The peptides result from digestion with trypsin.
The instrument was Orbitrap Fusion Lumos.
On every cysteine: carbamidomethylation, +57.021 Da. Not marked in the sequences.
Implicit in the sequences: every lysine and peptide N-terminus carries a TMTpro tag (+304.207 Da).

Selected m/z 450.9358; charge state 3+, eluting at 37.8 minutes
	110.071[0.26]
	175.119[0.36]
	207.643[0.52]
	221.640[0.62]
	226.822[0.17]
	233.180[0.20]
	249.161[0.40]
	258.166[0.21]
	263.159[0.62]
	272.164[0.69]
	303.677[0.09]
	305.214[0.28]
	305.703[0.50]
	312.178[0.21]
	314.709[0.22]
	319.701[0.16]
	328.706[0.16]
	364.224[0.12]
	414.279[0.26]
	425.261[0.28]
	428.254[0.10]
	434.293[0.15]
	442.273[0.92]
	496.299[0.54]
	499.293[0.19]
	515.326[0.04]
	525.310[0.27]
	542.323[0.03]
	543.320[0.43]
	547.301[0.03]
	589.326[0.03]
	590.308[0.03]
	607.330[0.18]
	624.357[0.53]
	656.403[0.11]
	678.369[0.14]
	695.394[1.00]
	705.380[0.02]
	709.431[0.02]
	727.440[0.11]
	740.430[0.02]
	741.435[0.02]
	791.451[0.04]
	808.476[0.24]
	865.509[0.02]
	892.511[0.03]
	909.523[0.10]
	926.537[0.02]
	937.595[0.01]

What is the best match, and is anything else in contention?
  HTLAQALHR (prob. 0.99)

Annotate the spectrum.
y1: 175.119
y2: 312.178
y3: 425.261
y4: 496.299
y5: 624.357
y6: 695.394
y7: 808.476
y8: 909.523
b1: 442.273
b1^2: 221.640
b2: 543.320
b2^2: 272.164
b3: 656.403
b3^2: 328.706
b4: 727.440
b4^2: 364.224
b5^2: 428.254
b6: 926.537
y5-NH3: 607.330
y6-NH3: 678.369
y7-NH3: 791.451
b2-H2O: 525.310
b2-H2O^2: 263.159
b3-H2O^2: 319.701
b4-H2O: 709.431
a1: 414.279
a2: 515.326
H immonium: 110.071
cleaved tag: 305.214

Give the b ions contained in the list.
b1, b2, b3, b4, b5 and b6.

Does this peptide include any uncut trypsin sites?
None present.

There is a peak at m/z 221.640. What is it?
m/z 221.640 represents b1^2, namely the first residue (H), charge 2+.

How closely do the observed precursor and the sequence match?
m/z calculated: 450.9357. Resulting error: +0.2 ppm.